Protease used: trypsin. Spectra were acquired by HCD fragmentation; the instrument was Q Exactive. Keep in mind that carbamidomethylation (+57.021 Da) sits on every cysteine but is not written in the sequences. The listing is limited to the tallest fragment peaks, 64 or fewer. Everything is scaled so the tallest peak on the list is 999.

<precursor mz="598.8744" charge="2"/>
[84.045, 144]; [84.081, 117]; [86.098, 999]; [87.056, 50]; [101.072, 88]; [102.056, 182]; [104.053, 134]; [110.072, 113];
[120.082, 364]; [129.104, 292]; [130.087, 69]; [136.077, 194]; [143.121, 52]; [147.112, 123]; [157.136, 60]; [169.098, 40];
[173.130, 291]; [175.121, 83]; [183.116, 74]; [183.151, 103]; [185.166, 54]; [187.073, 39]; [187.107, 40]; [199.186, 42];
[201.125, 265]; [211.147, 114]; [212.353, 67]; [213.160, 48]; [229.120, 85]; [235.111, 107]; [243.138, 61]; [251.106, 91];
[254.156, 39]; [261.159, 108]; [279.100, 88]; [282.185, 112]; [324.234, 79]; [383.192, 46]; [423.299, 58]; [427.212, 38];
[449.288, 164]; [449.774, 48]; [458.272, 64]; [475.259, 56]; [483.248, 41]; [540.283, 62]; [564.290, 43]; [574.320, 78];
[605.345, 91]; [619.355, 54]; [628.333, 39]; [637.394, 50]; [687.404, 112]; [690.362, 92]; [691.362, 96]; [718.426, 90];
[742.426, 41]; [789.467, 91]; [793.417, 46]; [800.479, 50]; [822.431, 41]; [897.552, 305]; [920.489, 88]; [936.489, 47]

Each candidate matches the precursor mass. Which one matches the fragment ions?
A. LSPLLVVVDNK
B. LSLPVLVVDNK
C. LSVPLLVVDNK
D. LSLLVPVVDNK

Answer: C
Matched b and y ions by option: 5 for A, 6 for B, 8 for C and 5 for D.

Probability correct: 99%
Fragment annotation: y1 147.112 | y2 261.159 | y4 475.259 | y5 574.320 | y6 687.404 | y7 800.479 | y8 897.552 | b2 201.125 | y1-18 129.104 | y1-17 130.087 | b2-18 183.116 | b3-18 282.185 | a2 173.130 | internal VPLL 423.299 | internal PLLVVD 637.394 | imm. K-17 84.081 | imm. L/I 86.098 | imm. N 87.056